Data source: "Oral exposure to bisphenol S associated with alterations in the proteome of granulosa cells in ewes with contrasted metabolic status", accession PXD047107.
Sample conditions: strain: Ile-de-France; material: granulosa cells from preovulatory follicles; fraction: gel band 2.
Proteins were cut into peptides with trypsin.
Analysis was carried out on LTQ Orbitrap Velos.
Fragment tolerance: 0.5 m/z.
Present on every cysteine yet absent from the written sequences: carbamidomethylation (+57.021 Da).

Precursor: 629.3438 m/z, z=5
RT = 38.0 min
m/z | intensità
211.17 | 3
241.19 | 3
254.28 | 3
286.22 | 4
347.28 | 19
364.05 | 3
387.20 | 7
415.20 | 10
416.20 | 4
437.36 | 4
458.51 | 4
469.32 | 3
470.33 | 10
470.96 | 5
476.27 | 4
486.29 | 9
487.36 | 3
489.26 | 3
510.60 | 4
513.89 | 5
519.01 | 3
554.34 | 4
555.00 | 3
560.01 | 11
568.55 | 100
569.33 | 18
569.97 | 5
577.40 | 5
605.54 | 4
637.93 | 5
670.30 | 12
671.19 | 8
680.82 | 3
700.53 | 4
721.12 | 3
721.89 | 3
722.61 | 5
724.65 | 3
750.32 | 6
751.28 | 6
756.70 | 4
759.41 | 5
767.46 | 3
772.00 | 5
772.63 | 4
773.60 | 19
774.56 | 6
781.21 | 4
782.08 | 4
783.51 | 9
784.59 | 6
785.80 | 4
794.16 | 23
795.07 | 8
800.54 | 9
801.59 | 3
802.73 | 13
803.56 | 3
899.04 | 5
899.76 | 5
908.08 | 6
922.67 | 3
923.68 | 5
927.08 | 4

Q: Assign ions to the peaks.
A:
347.28 → y3 +TAR
476.27 → y4 +E
577.40 → y5 +T
773.60 → y7 +PV
802.73 → y15++
286.22 → b2 +RE
415.20 → b3 +E
486.29 → b4 +A
783.51 → b7 +PSL
470.33 → b8++ +R
568.55 → b10++ +PV
469.32 → b4-NH3
670.30 → b6 or y19+++
487.36 → b4 13C
774.56 → y7 13C

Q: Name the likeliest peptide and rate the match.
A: REEAPSLRPVPPPISGGGYRPRPVTETAR
P(correct): 0.99

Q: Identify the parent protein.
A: Fibrinogen beta chain (JEQ12_007054, A0A836CUX2), residues 56 to 84 (other genes whose proteins hold it: 1).

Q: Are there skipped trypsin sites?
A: n = 1; after R1.